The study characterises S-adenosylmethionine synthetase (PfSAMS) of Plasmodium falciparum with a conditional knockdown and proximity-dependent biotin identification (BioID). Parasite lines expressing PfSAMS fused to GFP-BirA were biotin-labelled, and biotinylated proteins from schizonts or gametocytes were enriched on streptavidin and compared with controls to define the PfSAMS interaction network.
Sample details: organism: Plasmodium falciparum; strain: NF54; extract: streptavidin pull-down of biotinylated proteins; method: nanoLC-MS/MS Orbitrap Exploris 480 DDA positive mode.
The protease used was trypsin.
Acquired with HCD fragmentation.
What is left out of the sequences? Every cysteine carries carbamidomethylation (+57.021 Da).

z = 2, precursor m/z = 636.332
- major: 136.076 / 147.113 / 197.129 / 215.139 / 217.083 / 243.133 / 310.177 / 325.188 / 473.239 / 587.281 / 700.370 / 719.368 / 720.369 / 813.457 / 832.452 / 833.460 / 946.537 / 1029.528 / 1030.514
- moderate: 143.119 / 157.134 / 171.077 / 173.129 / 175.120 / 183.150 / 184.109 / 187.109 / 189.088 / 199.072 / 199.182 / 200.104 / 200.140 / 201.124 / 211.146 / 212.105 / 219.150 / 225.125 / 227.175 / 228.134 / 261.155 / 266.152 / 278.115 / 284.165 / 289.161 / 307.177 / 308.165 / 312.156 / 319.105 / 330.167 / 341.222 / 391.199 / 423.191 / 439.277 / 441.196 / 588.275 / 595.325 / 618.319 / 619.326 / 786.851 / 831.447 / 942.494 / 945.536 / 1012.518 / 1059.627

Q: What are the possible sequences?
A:
1. ELSEILNYYK	0.99

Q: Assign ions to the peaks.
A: 147.113 y1, 310.177 y2, 473.239 y3, 587.281 y4, 700.370 y5, 813.457 y6, 942.494 y7, 1029.528 y8, 243.133 b2, 330.167 b3, 225.125 b2-H2O, 312.156 b3-H2O, 441.196 b4-H2O, 215.139 a2, 173.129 LS-CO internal, 189.088 SE-CO internal, 199.072 SE-H2O internal, 199.182 IL-CO internal, 200.140 LN-CO internal, 201.124 LS internal, 217.083 SE internal, 227.175 IL internal, 228.134 LN internal, 278.115 NY internal, 391.199 LNY internal, 136.076 Y immonium
Likely interfering peptide: NPILLTSLENR [z=2] - 175.120 y1, 212.105 b2, 289.161 y2, 325.188 b3, 618.319 y5, 719.368 y6, 832.452 y7, 945.536 y8